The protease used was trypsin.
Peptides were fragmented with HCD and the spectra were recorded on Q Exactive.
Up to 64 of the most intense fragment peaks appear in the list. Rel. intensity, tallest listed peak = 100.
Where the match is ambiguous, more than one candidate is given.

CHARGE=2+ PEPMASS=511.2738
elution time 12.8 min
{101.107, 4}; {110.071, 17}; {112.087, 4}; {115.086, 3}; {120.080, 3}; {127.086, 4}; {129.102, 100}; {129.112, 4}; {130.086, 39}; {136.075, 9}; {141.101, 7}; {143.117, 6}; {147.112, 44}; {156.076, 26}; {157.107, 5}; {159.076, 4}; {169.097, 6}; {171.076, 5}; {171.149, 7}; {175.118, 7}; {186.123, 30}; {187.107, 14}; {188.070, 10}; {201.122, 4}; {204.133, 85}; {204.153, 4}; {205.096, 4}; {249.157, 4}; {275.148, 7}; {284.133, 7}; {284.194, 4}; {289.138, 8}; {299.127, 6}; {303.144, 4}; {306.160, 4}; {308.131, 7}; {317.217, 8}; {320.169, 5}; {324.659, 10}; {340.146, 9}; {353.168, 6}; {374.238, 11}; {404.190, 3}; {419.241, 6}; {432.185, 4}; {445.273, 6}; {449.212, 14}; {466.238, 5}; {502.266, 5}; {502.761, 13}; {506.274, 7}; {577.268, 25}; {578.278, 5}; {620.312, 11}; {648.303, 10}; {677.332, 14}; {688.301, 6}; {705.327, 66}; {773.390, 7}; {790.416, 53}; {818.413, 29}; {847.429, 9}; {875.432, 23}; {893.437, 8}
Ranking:
1. RYEQAGLGK, probability 99%
Modified residues: none; Share of listed intensity explained: 76%; Order taken from the database: R1-Y2
Fragment matches:
imm(K): 101.107
imm(R-NH3): 112.087
y1-H2O: 129.102
a1: 129.112
y1-NH3: 130.086
imm(Y): 136.075
y1: 147.112
y2-H2O: 186.123
y2-NH3: 187.107
y2: 204.133
b4²⁺: 289.138
b2-NH3: 303.144
y3: 317.217
b2: 320.169
b5²⁺: 324.659
b6²⁺: 353.168
y4: 374.238
b3-NH3: 432.185
y5: 445.273
b3: 449.212
prec-H2O²⁺: 502.266
prec-NH3²⁺: 502.761
b4: 577.268
a5: 620.312
b5: 648.303
a6: 677.332
b6-NH3: 688.301
b6: 705.327
a7: 790.416
b7: 818.413
y8-H2O: 847.429
b8: 875.432